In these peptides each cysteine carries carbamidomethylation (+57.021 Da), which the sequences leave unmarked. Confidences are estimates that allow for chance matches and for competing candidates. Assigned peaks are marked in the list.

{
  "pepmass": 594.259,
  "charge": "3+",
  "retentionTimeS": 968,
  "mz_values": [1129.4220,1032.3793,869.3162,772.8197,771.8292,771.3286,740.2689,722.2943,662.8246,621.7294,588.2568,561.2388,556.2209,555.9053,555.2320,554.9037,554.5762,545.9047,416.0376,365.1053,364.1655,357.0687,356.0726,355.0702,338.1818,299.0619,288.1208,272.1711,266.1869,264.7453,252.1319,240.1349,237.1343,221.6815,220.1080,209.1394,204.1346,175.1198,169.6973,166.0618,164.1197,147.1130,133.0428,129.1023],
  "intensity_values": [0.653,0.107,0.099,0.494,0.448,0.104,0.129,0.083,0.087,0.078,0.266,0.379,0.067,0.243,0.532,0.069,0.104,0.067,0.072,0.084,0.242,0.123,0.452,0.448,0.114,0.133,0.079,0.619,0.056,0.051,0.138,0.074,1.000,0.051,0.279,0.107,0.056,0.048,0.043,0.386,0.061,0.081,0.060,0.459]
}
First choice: no confident match

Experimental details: The sample material stems from Homo sapiens. Sample details: strain: U2OS; treatment: hydroxyurea; time: 24 h; extract: His10-SUMO-2 conjugate purification (denaturing). Digest: trypsin. How were the ions fragmented? By HCD.